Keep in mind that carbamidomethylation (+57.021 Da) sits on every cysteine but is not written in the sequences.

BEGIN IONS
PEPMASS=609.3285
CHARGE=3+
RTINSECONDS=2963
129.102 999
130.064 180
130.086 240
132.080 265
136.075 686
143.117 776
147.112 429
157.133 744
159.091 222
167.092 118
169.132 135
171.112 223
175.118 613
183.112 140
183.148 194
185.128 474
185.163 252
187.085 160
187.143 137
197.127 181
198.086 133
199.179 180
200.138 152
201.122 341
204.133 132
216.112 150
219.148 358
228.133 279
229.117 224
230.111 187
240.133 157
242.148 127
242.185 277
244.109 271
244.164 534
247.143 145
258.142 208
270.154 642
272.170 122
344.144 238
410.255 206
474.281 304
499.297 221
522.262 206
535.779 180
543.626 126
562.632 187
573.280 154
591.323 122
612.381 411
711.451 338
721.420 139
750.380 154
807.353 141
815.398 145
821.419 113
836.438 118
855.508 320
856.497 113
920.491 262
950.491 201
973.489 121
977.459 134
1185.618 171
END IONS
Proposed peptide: LALDDLDNTPDRLVQK
Match probability: 90%
PTMs: none
Monoisotopic mass: 1824.9581 Da
Precursor error: +3.0 ppm
Intensity explained: 25%
Bonds covered: 5 of 15
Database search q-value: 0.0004
From protein: SAP domain-containing protein (PHATRDRAFT_48676, B7G829)
Position in protein: 152-167
Residues the ladder does not order: L1-A2, L3-L6, D7-T9, P10-R12, L13-Q15
Assigned peaks: 129.10 y1-18 | 130.09 y1-17 | 147.11 y1 | 157.13 a2 | 185.13 b2 | 244.16 y4^2 | 258.14 y2-17 | 821.42 y14^2 | 855.51 y7 | 1185.62 y10

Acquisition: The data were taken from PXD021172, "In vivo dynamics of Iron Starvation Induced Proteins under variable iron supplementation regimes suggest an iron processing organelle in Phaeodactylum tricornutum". Sample source (organism): Phaeodactylum tricornutum. The protease used was trypsin. Measured on Q Exactive Plus.